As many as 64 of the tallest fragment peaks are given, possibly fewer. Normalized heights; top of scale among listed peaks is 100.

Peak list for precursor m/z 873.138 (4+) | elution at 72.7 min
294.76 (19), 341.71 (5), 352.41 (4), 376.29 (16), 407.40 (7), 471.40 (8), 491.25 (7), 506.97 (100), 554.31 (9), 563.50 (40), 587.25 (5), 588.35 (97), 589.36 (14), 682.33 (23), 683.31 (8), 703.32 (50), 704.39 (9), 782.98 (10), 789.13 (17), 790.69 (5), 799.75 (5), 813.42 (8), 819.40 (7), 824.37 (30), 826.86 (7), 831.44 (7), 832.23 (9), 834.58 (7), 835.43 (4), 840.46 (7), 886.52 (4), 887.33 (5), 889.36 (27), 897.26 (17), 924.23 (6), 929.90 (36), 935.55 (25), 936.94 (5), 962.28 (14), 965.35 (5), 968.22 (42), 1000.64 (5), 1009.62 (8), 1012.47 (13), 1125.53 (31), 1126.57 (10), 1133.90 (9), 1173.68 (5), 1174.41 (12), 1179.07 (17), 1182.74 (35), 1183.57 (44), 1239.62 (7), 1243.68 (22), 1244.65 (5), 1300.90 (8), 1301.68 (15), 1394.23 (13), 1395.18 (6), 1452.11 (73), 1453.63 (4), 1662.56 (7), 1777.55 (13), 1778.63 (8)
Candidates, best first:
  [TMT6plex]-APGVQMQAIPEDAVHEDS[Phospho]GDEDGEDPDK[TMT6plex]: confident
Formula: C136[13C]8H224N35[15N]2O59PS
Calculated mass: 3488.5332 Da
Share of listed intensity explained: 62%
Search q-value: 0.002
Protein: Histone deacetylase 2 (HDAC2, Q92769)
Position in protein: 377-404
Species: Homo sapiens
Neutral mass: 3488.523 Da
Residues the ladder does not order: A1-V4, P10-V14, H15-D17, S18-D20
What each peak is:
294.76 19 y3^2
341.71 5 b5^2
352.41 4 y4^2
376.29 16 y1
407.40 7 ?
471.40 8 b7^2
491.25 7 y2
506.97 100 b8^2
554.31 9 b4
563.50 40 b9^2
587.25 5 ?
588.35 97 y3
589.36 14 y3+i
682.33 23 b5
683.31 8 b5+i
703.32 50 y4
704.39 9 y4+i
782.98 10 ?
789.13 17 y19^3
790.69 5 ?
799.75 5 ?
813.42 8 b6
819.40 7 b14^2
824.37 30 ?
826.86 7 y20^3
831.44 7 ?
832.23 9 y5
834.58 7 ?
835.43 4 ?
840.46 7 ?
886.52 4 ?
887.33 5 ?
889.36 27 y6
897.26 17 ?
924.23 6 ?
929.90 36 ?
935.55 25 ?
936.94 5 y23^3
962.28 14 ?
965.35 5 ?
968.22 42 ?
1000.64 5 b17-H2O^2
1009.62 8 b17^2
1012.47 13 b8 or y16^2
1125.53 31 b9
1126.57 10 b9+i
1133.90 9 y19-H3PO4^2
1173.68 5 ?
1174.41 12 y19-NH3^2 or y19-H2O^2
1179.07 17 b20^2
1182.74 35 y19^2
1183.57 44 ?
1239.62 7 y20^2
1243.68 22 b21^2
1244.65 5 ?
1300.90 8 b22^2
1301.68 15 ?
1394.23 13 b24^2
1395.18 6 ?
1452.11 73 ?
1453.63 4 ?
1662.56 7 ?
1777.55 13 ?
1778.63 8 ?

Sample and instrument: The sample comes from Homo sapiens. Sample details: strain: HEK293T; material: cells; extract: phosphopeptide enrichment (Fe-NTA); fraction: 3. Digested with trypsin. Note that the data were acquired on Orbitrap Fusion Lumos with CID fragmentation. Fragments were measured at unit resolution, so match them within 0.5 m/z.